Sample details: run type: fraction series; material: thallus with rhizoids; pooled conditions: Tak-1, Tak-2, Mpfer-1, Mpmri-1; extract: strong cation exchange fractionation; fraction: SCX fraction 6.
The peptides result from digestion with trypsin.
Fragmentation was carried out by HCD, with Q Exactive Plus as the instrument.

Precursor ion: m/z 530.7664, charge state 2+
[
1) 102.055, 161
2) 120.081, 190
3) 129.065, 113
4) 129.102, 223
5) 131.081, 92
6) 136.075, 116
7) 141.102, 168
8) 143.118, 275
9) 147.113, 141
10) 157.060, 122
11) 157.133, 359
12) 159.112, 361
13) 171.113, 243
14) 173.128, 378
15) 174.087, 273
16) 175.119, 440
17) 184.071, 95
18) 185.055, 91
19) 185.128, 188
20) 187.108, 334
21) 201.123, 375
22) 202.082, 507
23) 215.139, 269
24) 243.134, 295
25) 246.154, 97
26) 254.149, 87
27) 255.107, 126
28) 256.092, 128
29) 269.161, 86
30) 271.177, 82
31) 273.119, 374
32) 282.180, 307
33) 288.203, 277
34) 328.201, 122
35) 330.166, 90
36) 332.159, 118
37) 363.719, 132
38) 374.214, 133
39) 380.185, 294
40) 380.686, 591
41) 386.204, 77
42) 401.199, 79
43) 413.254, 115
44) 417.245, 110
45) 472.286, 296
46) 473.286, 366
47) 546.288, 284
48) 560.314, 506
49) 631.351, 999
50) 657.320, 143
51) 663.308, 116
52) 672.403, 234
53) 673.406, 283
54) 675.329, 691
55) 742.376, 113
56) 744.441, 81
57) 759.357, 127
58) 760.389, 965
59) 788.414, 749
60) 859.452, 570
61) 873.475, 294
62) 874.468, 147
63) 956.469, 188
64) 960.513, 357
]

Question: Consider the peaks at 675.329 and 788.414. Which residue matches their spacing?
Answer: The spacing of 113.085 matches leucine or isoleucine (L/I), whose residue mass is 113.084.

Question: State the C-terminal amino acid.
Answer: R, arginine.

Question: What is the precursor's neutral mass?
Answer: The m/z less the proton mass (1.00728), all multiplied by 2, is 1059.518 Da.

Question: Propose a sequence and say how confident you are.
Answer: NSALEEELR
Confidence: 99%

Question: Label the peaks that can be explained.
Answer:
| m/z | ion |
|---|---|
| 102.055 | imm(E) |
| 174.087 | a_2 |
| 175.119 | y_1 |
| 184.071 | b_2-H2O |
| 185.055 | b_2-NH3 |
| 202.082 | b_2 |
| 255.107 | b_3-H2O |
| 256.092 | b_3-NH3 |
| 271.177 | y_2-NH3 |
| 273.119 | b_3 |
| 288.203 | y_2 |
| 386.204 | b_4 |
| 401.199 | internal SALE |
| 417.245 | y_3 |
| 546.288 | y_4 |
| 657.320 | y_5-H2O |
| 675.329 | y_5 |
| 788.414 | y_6 |
| 859.452 | y_7 |

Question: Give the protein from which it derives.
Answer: Uncharacterized protein (AXG93_2789s1240, A0A176W882), residues 494 to 502 (not unique: other genes encoding it, 1).

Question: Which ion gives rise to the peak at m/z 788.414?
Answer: m/z 788.414 is identified as y_6, representing the last 6 residues (LEEELR), charge 1+.